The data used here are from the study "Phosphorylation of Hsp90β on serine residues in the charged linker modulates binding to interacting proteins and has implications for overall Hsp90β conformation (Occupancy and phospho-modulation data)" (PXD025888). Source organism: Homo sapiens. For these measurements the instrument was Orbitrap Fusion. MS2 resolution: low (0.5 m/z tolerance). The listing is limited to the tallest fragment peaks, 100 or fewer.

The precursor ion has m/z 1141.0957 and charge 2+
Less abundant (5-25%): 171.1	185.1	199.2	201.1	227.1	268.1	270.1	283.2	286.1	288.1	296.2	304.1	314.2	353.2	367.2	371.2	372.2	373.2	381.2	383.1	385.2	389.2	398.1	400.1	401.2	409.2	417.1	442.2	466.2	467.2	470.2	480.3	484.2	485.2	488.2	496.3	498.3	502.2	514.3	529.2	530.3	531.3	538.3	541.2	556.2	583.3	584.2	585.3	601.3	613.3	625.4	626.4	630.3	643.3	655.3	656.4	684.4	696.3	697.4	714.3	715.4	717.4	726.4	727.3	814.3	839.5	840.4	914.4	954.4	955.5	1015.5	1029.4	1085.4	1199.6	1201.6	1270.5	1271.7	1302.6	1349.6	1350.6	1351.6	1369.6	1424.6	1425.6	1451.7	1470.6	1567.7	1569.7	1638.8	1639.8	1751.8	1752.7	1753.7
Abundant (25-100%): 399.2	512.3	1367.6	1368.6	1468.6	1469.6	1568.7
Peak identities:
  268.1 y2
  541.2 y5
  655.3 y6
  726.4 y7
  839.5 y8
  954.4 y9
  1085.4 y10
  1199.6 y11
  1270.5 y12
  1367.6 y13
  684.4 y13²⁺
  1468.6 y14
  1567.7 y15
  1638.8 y16
  1751.8 y17
  304.1 b3
  417.1 b4
  530.3 b5
  643.3 b6
  714.3 b7
  914.4 b9
  1349.6 y13-H2O
  1350.6 y13-NH3
  1451.7 y14-NH3
  199.2 b2-H2O
  286.1 b3-H2O
  399.2 b4-H2O
  512.3 b5-H2O
  625.4 b6-H2O
  696.3 b7-H2O
  1424.6 b14-H2O
  1425.6 b14-NH3
  389.2 a4
  502.2 a5
  400.1 b4-H2O isotope
  531.3 b5 isotope
  626.4 b6-H2O isotope
  656.4 y6 isotope
  715.4 b7 isotope
  727.3 y7 isotope
  840.4 y8 isotope
  955.5 y9 isotope
  1351.6 y13-NH3 isotope
  1368.6 y13 isotope
  1469.6 y14 isotope
  1639.8 y16 isotope
Interpretation: ESSLILAVTPANMDLANSDALK[Label:13C(6)15N(2)], 99%
Modifications: a heavy SILAC label on K22; Matched intensity: 61%; Observed mass: 2280.177 Da; Stretches of unproven order: E1-S3, S18-A20, L21-K22